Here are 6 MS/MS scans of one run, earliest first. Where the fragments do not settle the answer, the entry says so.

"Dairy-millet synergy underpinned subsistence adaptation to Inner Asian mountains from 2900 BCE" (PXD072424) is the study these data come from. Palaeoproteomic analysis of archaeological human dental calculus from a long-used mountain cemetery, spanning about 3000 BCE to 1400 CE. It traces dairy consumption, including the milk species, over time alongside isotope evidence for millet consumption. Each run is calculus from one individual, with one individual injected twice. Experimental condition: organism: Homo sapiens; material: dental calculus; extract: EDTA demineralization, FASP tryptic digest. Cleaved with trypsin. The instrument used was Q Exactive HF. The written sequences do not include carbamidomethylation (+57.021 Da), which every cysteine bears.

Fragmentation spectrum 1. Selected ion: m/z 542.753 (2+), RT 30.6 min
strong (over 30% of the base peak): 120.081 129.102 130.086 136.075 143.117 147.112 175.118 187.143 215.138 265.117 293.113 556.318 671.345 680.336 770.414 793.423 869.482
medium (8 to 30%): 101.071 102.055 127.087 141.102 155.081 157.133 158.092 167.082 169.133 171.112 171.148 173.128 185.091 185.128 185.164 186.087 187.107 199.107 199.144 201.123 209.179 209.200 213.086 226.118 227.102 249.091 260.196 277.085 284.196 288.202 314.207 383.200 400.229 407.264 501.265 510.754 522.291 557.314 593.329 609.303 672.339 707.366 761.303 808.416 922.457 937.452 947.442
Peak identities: {"102.06": "Imm-E", "120.08": "Imm-F", "129.10": "y1-H2O", "130.09": "y1-NH3", "147.11": "y1", "213.09": "b2-CH4SO", "249.09": "a2", "260.20": "y2", "277.09": "b2", "407.26": "y3", "510.75": "precursor-CH4SO^2", "522.29": "y4", "593.33": "y5", "707.37": "y6", "761.30": "b7-CH4SO", "808.42": "y7", "937.45": "y8"}
Candidates:
#1 M(ox)ETNADFLK 0.99
Calculated monoisotopic mass: 1083.4907 Da
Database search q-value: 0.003

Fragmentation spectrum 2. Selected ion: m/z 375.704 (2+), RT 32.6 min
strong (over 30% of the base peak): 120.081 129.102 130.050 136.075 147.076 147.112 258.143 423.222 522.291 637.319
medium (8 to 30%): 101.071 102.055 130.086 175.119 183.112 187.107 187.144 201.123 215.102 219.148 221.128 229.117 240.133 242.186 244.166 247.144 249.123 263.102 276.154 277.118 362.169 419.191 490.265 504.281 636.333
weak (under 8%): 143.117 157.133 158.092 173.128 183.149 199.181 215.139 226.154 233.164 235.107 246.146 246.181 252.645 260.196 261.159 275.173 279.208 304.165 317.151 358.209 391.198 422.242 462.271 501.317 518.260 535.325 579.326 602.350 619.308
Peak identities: none
Candidates: not identified

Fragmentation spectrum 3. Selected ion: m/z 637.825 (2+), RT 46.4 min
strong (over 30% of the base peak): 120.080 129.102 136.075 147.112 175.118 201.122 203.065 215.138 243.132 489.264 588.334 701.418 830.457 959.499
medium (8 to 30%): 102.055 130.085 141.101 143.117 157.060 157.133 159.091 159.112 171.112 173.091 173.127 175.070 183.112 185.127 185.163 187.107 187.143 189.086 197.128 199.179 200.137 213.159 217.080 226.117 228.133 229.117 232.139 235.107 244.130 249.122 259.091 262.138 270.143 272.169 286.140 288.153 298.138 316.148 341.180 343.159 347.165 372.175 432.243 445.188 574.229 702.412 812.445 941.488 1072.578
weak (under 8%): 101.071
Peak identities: {"102.06": "Imm-E", "129.10": "y1-H2O", "130.09": "y1-NH3", "147.11": "y1", "175.07": "a2", "203.07": "b2", "228.13": "GGI internal", "244.13": "y2-H2O", "262.14": "y2", "286.14": "GID internal", "288.15": "a3", "298.14": "b3-H2O", "316.15": "b3", "343.16": "GGID internal", "372.18": "IEE internal", "432.24": "y4", "445.19": "b4", "489.26": "y5", "574.23": "b5", "588.33": "y6", "701.42": "y7", "812.45": "y8-H2O", "830.46": "y8", "941.49": "y9-H2O", "959.50": "y9", "1072.58": "y10"}
Candidates:
#1 SDIEEIVGGIDK 0.99
Calculated monoisotopic mass: 1273.6402 Da
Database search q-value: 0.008

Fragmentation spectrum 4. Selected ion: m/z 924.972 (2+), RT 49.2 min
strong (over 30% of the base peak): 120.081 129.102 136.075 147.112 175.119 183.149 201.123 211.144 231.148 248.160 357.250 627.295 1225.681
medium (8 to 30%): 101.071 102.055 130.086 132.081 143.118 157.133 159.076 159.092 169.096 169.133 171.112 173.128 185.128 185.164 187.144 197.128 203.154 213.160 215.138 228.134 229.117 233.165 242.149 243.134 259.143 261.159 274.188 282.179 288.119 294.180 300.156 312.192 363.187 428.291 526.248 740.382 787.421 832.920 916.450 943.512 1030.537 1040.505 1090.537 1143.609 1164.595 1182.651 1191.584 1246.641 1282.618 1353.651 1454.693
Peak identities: {"101.07": "Imm-Q", "129.10": "y1-H2O", "130.09": "y1-NH3", "136.08": "Imm-Y", "147.11": "y1", "157.13": "a2", "159.09": "Imm-W", "185.13": "b2", "248.16": "y2", "282.18": "b3", "294.18": "PLT-H2O internal", "312.19": "PLT internal", "363.19": "y3", "526.25": "y4", "627.30": "y5", "740.38": "y6", "832.92": "y14^2", "916.45": "precursor-NH3^2", "1040.51": "y8", "1282.62": "y10", "1353.65": "y11", "1454.69": "y12"}
Candidates:
#1 ALPLTANQNWLTYDTK 0.90
Calculated monoisotopic mass: 1847.9418 Da
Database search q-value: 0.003

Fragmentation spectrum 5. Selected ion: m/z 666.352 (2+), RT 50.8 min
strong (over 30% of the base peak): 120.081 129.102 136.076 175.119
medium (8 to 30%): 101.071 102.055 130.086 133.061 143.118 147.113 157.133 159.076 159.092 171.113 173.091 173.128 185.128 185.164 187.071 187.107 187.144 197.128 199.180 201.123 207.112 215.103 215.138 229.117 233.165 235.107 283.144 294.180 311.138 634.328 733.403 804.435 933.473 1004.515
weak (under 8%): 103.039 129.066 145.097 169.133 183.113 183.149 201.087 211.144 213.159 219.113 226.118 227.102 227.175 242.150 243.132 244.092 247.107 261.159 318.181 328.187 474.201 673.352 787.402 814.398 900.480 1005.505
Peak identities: {"102.06": "Imm-E", "159.09": "Imm-W", "175.12": "y1", "187.11": "a2", "215.10": "b2", "328.19": "b3", "634.33": "y5", "733.40": "y6", "787.40": "y7-NH3", "804.44": "y7", "933.47": "y8", "1004.52": "y9"}
Candidates:
#1 DVLAEAVTWTAR 0.95
Calculated monoisotopic mass: 1330.6881 Da
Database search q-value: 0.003

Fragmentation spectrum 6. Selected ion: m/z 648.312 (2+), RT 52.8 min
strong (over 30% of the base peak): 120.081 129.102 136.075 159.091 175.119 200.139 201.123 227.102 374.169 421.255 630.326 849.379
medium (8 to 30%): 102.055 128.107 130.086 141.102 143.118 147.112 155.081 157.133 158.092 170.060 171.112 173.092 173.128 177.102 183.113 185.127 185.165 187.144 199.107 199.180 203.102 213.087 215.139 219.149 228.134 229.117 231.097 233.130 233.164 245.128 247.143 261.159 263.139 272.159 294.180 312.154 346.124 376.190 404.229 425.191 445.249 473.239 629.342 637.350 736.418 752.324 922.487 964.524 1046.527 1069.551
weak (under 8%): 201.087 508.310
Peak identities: {"120.08": "Imm-F", "158.09": "y1-NH3", "159.09": "Imm-W", "175.12": "y1", "233.16": "a2", "245.13": "y2-NH3", "261.16": "b2", "376.19": "y3", "425.19": "y8^2", "752.32": "y7", "849.38": "y8"}
Candidates:
#1 FLWPGFGDNSR 0.70